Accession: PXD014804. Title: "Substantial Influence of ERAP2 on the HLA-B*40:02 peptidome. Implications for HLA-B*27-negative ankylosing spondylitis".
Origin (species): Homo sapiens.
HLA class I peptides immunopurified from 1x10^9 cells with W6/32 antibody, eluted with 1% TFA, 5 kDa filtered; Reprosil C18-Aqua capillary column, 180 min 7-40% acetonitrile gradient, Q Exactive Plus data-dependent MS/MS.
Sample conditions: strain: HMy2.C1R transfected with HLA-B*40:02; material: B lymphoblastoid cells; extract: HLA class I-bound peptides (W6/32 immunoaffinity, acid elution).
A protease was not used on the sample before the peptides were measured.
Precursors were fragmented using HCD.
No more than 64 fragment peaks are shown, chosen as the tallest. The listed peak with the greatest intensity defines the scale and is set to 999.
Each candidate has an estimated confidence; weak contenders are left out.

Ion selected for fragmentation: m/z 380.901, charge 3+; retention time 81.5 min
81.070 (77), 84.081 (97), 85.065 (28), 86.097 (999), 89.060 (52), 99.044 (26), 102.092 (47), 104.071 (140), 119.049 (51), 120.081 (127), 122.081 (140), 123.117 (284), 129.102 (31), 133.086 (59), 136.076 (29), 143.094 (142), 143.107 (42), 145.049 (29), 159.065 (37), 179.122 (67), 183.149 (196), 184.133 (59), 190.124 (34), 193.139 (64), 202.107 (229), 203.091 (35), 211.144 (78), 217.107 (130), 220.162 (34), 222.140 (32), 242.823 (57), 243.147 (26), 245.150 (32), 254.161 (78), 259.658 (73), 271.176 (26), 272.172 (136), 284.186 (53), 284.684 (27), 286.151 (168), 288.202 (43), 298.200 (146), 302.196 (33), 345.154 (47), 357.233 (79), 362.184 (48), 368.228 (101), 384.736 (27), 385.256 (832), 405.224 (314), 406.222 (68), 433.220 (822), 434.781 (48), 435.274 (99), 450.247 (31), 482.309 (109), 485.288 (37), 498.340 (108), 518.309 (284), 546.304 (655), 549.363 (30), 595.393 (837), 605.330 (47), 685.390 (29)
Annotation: 288.202: y_2 +RL | 385.256: y_3 +P | 498.340: y_4 +L | 595.393: y_5 +P | 298.200: y_5++ | 286.151: b_2 +RE | 433.220: b_3 +F | 546.304: b_4 +I | 271.176: y_2-NH3 | 368.228: y_3-NH3 | 405.224: a_3 | 518.309: a_4 | 183.149: internal IP-CO | 211.144: internal IP | 254.161: internal PR | 86.097: imm L/I | 120.081: imm F
Sequences that fit:
#1 REFIPLPRL | 99%
Mods: none | Chemical formula: C54H89N15O12 | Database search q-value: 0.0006 | Source protein: Nucleolar pre-ribosomal-associated protein 1 (URB1, O60287) | Species: Homo sapiens | Precursor neutral mass: 1139.681 Da | Stretches of unproven order: R1-E2, R8-L9